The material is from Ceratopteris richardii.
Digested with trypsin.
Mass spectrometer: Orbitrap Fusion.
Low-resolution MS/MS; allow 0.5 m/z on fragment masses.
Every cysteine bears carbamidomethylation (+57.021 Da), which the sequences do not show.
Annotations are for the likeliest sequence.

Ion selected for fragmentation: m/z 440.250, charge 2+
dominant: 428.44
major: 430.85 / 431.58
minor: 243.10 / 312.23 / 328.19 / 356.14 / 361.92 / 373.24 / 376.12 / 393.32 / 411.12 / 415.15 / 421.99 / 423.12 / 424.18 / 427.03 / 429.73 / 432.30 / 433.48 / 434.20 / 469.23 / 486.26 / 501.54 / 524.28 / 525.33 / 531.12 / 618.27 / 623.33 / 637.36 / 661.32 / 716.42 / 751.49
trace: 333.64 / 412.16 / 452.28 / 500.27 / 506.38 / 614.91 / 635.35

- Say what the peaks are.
  411.12 y3+ +YTK, 524.28 y4+ +I, 637.36 y5+ +L, 751.49 y6+ +N, 376.12 y6++, 243.10 b3+ +AGN, 356.14 b4+ +L, 469.23 b5+ +I, 452.28 b5-NH3+, 716.42 b7-NH3+, 328.19 a4+, 430.85 prec-H2O++, 412.16 y3+ isotope, 525.33 y4+ isotope

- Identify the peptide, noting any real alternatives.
  AGNLIYTK
Confidence in the match: very high

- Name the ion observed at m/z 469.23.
  It is b5+ at m/z 469.23: the first 5 residues (AGNLI), charge 1+.